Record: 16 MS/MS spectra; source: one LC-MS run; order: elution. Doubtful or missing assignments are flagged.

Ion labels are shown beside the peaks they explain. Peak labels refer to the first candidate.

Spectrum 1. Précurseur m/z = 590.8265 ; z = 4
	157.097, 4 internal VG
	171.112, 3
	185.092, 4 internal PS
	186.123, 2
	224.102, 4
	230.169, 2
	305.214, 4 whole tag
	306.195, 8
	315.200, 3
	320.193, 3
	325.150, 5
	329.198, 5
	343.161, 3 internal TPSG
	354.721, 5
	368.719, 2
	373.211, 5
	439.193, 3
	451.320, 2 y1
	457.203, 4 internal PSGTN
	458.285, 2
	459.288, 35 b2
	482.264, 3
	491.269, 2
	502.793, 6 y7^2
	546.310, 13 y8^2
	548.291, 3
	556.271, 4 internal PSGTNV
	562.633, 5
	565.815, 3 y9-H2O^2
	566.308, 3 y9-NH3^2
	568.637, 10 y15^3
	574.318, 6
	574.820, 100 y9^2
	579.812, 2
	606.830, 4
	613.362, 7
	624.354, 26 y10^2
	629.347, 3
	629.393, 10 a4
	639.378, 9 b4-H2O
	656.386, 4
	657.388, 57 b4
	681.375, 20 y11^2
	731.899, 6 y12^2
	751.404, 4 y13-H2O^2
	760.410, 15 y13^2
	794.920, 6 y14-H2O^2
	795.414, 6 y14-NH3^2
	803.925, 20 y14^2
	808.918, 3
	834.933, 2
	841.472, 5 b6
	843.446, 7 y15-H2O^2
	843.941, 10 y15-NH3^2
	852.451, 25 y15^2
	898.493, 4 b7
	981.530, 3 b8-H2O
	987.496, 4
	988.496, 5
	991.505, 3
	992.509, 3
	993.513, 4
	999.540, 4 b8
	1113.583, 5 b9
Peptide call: [TMTpro]-PGPTPSGTNVGSSGRSPS[Dehydrated]K[TMTpro]
ID confidence: 30%
Alternatives: [TMTpro]-PGPTPSGTNVGSSGRS[Dehydrated]PSK[TMTpro] - 30%; [TMTpro]-PGPTPSGTNVGSS[Dehydrated]GRSPSK[TMTpro] - 30%

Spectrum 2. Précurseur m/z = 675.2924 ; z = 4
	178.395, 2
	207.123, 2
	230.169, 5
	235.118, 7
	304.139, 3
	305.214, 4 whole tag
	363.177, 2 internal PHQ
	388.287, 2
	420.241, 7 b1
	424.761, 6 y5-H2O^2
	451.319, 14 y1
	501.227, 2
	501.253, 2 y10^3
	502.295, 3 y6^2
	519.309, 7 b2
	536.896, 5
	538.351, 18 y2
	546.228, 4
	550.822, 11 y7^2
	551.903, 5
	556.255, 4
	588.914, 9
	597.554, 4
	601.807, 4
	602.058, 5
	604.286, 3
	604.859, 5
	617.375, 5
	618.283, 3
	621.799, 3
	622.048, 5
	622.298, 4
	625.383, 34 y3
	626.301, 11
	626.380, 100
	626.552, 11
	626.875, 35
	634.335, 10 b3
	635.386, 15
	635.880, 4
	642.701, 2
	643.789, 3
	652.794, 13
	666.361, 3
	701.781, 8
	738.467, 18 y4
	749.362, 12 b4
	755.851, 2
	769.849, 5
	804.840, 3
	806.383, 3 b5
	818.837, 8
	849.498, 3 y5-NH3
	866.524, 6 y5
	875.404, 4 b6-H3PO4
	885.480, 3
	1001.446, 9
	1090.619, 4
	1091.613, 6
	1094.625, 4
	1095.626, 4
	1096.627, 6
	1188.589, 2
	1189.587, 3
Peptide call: [TMTpro]-DVDDGS[Phospho]GS[Phospho]PHS[Phospho]PHQLSSK[TMTpro]
ID confidence: 90%
Mass error: +1.2 ppm
Intensity explained: 32%
Residues the ladder does not order: S6-S8, P9-S11

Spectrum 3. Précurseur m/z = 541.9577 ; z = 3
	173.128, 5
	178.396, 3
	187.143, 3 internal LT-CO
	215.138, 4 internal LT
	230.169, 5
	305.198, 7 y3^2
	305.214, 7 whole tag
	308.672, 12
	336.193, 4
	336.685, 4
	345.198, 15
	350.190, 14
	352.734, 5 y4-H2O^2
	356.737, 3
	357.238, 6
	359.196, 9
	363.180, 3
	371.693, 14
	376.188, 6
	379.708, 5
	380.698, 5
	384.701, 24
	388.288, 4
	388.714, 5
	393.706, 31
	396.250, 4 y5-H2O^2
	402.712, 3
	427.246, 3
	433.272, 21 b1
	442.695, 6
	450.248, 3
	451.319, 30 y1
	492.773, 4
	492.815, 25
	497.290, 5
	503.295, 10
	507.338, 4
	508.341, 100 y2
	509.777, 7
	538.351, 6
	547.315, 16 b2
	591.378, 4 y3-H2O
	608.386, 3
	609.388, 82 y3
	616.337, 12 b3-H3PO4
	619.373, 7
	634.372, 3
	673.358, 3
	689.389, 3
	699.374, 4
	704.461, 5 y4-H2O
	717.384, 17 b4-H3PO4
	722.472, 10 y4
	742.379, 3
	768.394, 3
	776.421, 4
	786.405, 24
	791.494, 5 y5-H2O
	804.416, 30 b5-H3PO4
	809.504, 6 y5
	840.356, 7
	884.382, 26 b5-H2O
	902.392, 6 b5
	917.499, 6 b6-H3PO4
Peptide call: [TMTpro]-QNS[Phospho]TSLTGK[TMTpro]
ID confidence: 99%
Mass error: -0.8 ppm
Intensity explained: 56%
Residues the ladder does not order: S3-T4

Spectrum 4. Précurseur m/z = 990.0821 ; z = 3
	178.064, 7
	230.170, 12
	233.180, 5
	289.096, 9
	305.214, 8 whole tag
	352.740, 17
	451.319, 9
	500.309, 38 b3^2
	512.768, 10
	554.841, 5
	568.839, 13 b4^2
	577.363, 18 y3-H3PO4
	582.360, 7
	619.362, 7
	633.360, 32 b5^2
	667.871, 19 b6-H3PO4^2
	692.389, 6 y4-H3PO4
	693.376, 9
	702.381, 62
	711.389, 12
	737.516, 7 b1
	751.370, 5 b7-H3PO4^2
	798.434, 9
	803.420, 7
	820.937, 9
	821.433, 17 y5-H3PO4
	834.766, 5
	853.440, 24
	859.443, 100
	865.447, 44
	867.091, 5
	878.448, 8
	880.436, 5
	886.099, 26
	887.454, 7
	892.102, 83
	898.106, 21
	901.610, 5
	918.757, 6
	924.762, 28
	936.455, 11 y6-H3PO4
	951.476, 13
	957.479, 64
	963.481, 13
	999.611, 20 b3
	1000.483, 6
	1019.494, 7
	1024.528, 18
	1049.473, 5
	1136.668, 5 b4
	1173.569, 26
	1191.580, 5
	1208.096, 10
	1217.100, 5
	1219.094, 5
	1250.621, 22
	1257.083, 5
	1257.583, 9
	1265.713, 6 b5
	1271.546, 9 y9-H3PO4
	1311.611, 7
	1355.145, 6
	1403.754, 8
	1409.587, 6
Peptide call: [TMTpro]-K[TMTpro]FDHES[Phospho]S[Phospho]PGT[Phospho]DEDK[TMTpro]S[Phospho]G
ID confidence: 99%
Mass error: +1.5 ppm
Intensity explained: 21%
Residues the ladder does not order: F2-D3, S6-G16

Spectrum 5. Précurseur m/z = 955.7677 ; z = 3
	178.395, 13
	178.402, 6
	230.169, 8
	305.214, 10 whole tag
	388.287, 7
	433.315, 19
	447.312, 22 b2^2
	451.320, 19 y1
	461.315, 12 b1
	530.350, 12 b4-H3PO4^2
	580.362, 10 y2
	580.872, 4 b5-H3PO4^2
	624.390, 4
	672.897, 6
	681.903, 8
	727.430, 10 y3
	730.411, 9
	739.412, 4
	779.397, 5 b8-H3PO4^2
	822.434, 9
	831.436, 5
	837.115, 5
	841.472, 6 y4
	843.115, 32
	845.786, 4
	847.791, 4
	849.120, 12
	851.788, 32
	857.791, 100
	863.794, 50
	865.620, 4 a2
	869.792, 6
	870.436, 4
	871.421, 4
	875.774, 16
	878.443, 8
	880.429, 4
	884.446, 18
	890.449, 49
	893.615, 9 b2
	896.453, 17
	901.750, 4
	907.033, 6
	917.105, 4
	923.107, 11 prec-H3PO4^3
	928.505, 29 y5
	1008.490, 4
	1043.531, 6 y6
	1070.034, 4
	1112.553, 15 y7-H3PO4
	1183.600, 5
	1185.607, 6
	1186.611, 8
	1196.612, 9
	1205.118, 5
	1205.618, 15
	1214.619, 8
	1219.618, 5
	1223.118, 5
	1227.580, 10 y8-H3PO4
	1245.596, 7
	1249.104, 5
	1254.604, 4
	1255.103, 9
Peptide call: [TMTpro]-RK[TMTpro]PS[Phospho]TS[Phospho]DDS[Phospho]DSNFEK[TMTpro]
ID confidence: 90%
Mass error: -1.4 ppm
Intensity explained: 25%
Residues the ladder does not order: P3-S9

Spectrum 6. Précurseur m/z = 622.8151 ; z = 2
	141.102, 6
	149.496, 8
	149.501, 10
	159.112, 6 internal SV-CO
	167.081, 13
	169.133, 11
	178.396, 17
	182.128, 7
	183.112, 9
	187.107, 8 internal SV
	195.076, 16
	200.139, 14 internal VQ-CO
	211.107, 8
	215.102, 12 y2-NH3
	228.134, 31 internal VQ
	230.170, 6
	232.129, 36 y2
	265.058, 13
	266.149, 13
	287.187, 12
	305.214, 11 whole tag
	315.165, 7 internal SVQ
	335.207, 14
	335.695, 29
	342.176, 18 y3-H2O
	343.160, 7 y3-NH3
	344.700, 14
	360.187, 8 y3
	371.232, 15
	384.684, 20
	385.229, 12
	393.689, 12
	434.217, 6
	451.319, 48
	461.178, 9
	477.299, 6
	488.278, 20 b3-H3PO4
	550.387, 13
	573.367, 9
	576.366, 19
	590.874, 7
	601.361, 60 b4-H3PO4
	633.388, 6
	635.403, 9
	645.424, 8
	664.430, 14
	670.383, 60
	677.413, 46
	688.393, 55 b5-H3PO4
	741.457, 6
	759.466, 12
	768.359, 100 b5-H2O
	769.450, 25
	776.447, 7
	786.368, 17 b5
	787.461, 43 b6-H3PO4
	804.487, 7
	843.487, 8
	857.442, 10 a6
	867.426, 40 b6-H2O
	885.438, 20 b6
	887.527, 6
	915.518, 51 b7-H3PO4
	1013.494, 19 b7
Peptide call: [TMTpro]-GGS[Phospho]ISVQVN
ID confidence: 99%
Mass error: +1.8 ppm
Intensity explained: 50%
Cleavage: one end was not made by the enzyme
Residues the ladder does not order: G1-S5, V8-N9

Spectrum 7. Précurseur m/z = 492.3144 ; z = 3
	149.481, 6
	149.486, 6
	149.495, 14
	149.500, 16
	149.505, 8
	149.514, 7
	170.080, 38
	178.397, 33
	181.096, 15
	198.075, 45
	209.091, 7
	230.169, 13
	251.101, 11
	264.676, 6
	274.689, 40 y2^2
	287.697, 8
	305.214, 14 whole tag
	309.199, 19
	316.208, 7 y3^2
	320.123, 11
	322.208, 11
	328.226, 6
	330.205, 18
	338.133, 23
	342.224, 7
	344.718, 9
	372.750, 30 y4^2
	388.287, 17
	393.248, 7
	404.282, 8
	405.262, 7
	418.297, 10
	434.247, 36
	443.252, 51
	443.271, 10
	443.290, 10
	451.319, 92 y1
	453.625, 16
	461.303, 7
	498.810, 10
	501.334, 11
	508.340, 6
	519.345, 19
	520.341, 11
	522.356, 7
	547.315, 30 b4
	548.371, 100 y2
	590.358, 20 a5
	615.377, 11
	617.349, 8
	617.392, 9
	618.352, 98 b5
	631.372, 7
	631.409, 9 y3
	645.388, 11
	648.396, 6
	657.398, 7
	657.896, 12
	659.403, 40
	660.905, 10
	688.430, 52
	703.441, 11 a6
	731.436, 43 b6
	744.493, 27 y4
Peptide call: [TMTpro]-GAGGALLT[Dehydrated]PK[TMTpro]
ID confidence: 90%
Mass error: +3.3 ppm
Intensity explained: 41%
Residues the ladder does not order: G1-G4

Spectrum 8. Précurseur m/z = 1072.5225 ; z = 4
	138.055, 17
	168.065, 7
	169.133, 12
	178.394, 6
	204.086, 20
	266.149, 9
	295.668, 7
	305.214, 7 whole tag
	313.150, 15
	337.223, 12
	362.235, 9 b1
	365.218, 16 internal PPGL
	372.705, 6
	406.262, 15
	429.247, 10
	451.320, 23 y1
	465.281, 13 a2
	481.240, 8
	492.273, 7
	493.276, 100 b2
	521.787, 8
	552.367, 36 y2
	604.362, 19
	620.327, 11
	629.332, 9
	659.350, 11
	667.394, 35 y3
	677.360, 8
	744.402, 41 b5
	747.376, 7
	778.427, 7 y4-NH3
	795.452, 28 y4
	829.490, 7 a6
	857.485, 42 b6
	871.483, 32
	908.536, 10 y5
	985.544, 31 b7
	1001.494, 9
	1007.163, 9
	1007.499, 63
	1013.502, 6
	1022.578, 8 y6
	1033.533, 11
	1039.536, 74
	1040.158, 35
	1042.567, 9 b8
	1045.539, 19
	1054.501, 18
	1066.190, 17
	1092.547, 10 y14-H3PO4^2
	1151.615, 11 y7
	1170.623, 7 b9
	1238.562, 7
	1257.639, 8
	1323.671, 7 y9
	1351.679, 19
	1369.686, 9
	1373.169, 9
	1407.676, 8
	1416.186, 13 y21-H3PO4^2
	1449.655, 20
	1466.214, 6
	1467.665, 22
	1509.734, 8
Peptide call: [TMTpro]-GMPPGLQGQSVSSGSSEIK[TMTpro]S[Phospho]DDEGDENLQDTK[TMTpro] as its M+2 isotope
ID confidence: 55%
Alternatives: [TMTpro]-GMPPGLQGQSVSS[Phospho]GSSEIK[TMTpro]SDDEGDENLQDTK[TMTpro] as its M+2 isotope - 10%; [TMTpro]-GMPPGLQGQSVSSGS[Phospho]SEIK[TMTpro]SDDEGDENLQDTK[TMTpro] as its M+2 isotope - 10%; [TMTpro]-GMPPGLQGQSVSSGSS[Phospho]EIK[TMTpro]SDDEGDENLQDTK[TMTpro] as its M+2 isotope - 10%

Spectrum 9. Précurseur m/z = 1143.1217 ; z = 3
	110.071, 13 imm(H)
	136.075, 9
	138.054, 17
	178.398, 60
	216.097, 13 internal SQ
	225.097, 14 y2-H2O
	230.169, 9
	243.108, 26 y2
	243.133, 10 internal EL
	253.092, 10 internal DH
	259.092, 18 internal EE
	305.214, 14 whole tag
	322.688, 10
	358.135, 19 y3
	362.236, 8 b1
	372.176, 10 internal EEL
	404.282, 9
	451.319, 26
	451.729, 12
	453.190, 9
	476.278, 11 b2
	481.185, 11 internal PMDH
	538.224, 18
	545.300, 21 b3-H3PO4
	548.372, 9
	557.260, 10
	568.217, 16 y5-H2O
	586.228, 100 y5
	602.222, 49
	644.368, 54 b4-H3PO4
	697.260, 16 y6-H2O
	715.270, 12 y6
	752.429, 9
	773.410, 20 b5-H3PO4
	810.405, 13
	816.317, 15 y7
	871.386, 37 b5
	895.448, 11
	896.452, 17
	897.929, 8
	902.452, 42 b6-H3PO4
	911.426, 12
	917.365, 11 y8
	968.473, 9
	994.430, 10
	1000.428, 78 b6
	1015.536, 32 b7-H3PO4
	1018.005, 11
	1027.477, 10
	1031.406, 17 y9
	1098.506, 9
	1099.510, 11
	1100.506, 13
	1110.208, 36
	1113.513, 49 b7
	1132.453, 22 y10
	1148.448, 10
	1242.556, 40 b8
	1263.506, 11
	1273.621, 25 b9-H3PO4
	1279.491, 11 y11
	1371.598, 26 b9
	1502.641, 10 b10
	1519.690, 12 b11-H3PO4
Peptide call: [TMTpro]-GNS[Phospho]VEELEEMDSQDAEM[Oxidation]TNTTEPMDHS as its M+1 isotope
ID confidence: 95%
Intensity explained: 65%
Residues the ladder does not order: S3-E5, D11-E16, P23-M24, H26-S27

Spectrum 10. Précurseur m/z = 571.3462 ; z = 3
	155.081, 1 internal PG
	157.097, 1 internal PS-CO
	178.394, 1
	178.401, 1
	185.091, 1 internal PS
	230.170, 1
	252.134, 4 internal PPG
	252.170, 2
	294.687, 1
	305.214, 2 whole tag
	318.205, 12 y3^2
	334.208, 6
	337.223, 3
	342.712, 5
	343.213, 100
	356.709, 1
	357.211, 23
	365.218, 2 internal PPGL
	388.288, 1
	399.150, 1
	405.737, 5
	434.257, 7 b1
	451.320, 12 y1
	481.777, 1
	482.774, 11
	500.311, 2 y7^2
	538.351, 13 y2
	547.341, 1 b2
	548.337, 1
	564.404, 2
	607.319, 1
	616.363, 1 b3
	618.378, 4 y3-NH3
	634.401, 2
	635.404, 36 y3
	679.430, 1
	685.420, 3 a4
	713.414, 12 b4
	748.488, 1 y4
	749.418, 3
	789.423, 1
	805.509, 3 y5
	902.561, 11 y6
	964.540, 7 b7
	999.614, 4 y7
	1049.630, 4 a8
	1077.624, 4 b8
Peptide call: [TMTpro]-ELS[Dehydrated]PPPGLPSK[TMTpro]
ID confidence: 85%
Mass error: +0.1 ppm
Intensity explained: 46%
Residues the ladder does not order: none

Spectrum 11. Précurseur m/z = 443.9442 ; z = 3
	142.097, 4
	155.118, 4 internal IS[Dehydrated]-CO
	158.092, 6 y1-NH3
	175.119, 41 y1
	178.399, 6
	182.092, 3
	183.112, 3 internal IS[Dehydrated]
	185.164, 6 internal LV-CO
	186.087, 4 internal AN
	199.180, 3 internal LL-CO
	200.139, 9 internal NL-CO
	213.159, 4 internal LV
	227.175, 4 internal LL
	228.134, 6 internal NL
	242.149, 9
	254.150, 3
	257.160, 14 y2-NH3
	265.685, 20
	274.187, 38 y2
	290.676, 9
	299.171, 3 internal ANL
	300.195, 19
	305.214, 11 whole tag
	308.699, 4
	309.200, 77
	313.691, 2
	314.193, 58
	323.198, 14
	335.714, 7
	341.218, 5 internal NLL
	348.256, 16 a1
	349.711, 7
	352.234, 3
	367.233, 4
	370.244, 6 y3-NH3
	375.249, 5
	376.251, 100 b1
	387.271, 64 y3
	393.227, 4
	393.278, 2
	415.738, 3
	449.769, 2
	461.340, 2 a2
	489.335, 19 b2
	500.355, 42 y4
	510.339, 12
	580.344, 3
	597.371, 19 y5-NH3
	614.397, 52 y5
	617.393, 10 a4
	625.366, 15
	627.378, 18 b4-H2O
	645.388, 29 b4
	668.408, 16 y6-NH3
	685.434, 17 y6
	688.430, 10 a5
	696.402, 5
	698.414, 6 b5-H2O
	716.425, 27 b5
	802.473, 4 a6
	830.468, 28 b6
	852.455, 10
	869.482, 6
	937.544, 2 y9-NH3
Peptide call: [TMTpro]-AIS[Dehydrated]SANLLVR
ID confidence: 50%
Alternatives: [TMTpro]-AISS[Dehydrated]ANLLVR - 40%

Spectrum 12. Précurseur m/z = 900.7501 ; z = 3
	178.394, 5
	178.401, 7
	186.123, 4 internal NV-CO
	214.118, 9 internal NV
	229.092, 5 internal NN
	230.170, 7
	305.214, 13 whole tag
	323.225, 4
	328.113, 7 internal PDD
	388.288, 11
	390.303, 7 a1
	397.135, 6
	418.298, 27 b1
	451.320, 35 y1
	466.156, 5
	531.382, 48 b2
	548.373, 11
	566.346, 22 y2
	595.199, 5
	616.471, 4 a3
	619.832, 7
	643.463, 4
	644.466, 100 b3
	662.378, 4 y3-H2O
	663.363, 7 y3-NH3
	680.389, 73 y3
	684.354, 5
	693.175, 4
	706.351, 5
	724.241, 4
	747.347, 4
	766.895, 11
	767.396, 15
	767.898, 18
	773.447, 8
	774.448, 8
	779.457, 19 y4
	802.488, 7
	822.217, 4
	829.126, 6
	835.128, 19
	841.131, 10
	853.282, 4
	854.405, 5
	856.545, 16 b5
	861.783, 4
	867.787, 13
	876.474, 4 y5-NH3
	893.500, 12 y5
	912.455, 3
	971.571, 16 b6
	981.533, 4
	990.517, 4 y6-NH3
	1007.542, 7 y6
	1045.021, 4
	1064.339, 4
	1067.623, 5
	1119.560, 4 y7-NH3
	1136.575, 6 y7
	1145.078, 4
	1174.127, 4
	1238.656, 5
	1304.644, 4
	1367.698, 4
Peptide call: [TMTpro]-IILPDDS[Phospho]S[Phospho]EEENNVNDK[TMTpro] as its M+1 isotope
ID confidence: 99%
Intensity explained: 63%
Residues the ladder does not order: P4-D5, S7-E10

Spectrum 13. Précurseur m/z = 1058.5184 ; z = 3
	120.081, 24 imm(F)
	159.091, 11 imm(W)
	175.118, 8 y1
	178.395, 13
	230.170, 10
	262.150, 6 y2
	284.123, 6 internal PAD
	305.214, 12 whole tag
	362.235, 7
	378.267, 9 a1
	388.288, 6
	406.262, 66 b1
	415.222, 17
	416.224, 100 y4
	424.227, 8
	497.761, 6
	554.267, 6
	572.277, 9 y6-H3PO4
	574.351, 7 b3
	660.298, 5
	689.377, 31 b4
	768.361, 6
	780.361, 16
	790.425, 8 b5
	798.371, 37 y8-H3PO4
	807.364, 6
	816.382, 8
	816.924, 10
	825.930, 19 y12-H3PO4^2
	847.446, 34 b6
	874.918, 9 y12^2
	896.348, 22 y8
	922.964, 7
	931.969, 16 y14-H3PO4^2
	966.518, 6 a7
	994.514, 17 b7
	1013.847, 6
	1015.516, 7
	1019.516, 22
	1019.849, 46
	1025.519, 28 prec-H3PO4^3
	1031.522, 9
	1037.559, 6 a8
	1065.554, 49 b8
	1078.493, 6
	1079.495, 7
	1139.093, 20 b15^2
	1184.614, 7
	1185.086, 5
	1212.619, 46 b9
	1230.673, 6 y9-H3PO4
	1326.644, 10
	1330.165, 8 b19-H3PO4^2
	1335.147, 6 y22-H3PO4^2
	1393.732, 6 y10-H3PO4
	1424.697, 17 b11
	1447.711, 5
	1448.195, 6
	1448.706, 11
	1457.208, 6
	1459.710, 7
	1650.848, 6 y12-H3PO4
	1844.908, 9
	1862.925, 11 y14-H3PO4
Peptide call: [TMTpro]-TPADTGFAFPDWAYK[TMTpro]PESS[Phospho]PGSR as its M+1 isotope
ID confidence: 85%
Alternatives: [TMTpro]-TPADTGFAFPDWAYK[TMTpro]PES[Phospho]SPGSR as its M+1 isotope - 10%
Intensity explained: 69%
Residues the ladder does not order: P2-A3, P10-D11, W12-K15, P16-S19, P20-G21

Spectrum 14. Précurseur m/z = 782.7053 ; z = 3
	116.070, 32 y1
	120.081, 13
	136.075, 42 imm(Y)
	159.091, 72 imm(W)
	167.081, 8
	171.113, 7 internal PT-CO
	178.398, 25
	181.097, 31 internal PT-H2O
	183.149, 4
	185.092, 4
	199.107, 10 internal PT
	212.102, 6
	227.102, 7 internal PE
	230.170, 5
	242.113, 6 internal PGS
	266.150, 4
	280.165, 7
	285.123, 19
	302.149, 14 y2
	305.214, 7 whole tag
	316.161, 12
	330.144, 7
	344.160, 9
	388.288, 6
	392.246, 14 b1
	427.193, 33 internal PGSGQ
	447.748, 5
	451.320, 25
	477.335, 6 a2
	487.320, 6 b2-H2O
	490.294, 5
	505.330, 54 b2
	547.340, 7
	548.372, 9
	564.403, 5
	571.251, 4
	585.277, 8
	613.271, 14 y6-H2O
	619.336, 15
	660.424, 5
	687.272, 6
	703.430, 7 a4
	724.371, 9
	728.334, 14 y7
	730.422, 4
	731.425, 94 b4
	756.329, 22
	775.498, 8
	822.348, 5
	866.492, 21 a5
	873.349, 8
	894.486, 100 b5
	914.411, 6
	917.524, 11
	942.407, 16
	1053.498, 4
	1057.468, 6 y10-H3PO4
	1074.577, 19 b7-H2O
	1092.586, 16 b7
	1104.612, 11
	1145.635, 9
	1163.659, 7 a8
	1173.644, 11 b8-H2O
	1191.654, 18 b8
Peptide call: [TMTpro]-SLPEYPTVPS[Phospho]YPGSGQWP
ID confidence: 90%
Alternatives: [TMTpro]-SLPEYPTVPSY[Phospho]PGSGQWP - 5%
Mass error: -0.0 ppm
Intensity explained: 66%
Cleavage: one end was not made by the enzyme
Residues the ladder does not order: P3-E4, P6-T7, P9-Y11, P12-Q16

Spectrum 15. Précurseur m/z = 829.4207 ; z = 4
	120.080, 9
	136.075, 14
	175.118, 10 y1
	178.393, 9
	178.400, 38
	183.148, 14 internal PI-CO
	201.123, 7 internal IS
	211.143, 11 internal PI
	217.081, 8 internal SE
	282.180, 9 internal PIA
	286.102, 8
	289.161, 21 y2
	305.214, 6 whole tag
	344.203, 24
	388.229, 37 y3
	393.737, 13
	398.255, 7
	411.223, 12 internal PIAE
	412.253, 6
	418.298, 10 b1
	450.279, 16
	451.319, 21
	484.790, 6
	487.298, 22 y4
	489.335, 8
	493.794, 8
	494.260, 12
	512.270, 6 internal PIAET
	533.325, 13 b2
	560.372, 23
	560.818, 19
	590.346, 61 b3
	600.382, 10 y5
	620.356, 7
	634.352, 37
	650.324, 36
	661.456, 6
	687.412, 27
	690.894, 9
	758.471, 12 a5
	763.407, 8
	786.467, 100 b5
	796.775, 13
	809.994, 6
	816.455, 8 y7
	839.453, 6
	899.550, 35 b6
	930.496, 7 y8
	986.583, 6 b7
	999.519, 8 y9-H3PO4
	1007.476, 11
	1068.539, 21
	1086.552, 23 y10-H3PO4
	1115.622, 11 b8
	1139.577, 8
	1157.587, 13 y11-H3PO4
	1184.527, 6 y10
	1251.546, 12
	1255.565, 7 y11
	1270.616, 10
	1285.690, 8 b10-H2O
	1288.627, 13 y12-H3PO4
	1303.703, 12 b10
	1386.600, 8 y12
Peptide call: [TMTpro]-IDGPVISESTPIAETIMASS[Phospho]NESLVVNR as its M+1 isotope
ID confidence: 90%
Alternatives: [TMTpro]-IDGPVISESTPIAETIMAS[Phospho]SNESLVVNR as its M+1 isotope - 10%
Intensity explained: 54%
Residues the ladder does not order: P4-V5, S9-T10, P11-I16, S19-S20, E22-S23

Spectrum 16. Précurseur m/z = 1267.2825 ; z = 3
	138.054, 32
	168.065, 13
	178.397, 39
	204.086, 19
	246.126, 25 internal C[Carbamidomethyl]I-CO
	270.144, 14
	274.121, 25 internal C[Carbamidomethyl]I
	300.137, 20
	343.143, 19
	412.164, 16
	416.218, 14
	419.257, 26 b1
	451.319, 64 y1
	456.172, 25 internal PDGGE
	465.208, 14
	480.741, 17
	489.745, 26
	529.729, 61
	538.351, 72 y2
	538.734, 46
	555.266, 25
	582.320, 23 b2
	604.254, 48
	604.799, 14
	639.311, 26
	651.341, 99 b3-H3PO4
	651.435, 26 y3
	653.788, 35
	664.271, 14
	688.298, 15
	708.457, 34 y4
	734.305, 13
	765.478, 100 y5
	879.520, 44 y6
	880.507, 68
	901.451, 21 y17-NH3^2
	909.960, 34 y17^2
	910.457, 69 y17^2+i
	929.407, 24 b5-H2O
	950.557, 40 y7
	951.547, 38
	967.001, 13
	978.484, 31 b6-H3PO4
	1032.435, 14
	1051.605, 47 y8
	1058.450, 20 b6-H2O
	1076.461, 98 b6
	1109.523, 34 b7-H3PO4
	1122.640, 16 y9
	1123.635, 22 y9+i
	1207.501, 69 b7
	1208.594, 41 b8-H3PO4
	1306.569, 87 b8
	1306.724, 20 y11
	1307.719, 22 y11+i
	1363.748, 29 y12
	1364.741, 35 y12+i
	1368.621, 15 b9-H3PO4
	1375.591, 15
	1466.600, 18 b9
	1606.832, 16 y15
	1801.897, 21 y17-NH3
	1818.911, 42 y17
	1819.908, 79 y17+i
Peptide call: [TMTpro]-NYS[Phospho]PTEMVC[Carbamidomethyl]ISSLLPDGGEGPSATANGGLSK[TMTpro] as its M+2 isotope
ID confidence: 99%
Intensity explained: 69%
Residues the ladder does not order: S3-E6, I10-L14, P15-D16, G17-E19, P21-S22

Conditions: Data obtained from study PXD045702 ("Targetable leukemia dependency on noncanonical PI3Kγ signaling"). The sample material stems from Homo sapiens. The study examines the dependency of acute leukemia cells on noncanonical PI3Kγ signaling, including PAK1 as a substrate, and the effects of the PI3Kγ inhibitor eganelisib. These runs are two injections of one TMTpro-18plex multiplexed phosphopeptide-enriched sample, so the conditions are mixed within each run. Urea lysis, reduction/alkylation, LysC/trypsin digestion, TMTpro-18plex labelling, Fe-NTA phosphopeptide enrichment (mini-phos), StageTip desalting; nanoLC on Accucore C18 column, Orbitrap Fusion Lumos with FAIMSpro, high-resolution MS2. Experimental condition: extract: phosphopeptide enrichment (Fe-NTA). Proteins were proteolysed with trypsin. The instrument in this experiment was Orbitrap Fusion Lumos; ions were fragmented by HCD.